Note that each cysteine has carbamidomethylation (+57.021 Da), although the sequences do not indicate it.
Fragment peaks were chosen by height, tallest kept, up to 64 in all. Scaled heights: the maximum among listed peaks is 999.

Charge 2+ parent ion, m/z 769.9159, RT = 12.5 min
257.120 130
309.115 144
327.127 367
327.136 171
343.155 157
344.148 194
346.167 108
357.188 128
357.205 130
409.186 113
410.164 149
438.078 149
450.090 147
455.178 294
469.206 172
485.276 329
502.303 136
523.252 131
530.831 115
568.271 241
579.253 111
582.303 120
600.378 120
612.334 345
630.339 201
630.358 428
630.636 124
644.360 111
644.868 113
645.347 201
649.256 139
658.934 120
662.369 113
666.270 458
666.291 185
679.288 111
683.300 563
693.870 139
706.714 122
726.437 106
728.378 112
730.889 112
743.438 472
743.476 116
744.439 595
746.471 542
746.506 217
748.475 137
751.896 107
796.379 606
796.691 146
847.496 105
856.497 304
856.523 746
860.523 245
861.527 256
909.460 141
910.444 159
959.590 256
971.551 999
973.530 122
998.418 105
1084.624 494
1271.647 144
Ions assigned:
| m/z | ion |
|---|---|
| 502.303 | y(4) |
| 630.358 | y(5) |
| 743.438 | y(6) |
| 856.523 | y(7) |
| 971.551 | y(8) |
| 1084.624 | y(9) |
| 327.127 | b(3) |
| 568.271 | b(5) |
| 683.300 | b(6) |
| 796.379 | b(7) |
| 909.460 | b(8) |
| 485.276 | y(4)-NH3 |
| 662.369 | y(11)-NH3++ |
| 309.115 | b(3)-H2O |
| 666.270 | b(6)-NH3 |
Ranked matches: {"[Gln->pyro-Glu]-QSQQLDLLQQQVK": "90%"}
Modified residues: cyclisation to pyroglutamate on the N-terminus
Molecular formula: C66H111N19O23
Matched intensity: 43%
Backbone bonds with an ion: 7 of 12
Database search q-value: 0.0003
From protein: Ankycorbin (Rai14, Q9EP71)
Residues: 913-925
Neutral mass: 1537.817 Da

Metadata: The sample is from Mus musculus. Digestion of the proteins employed trypsin. Instrument: timsTOF Pro.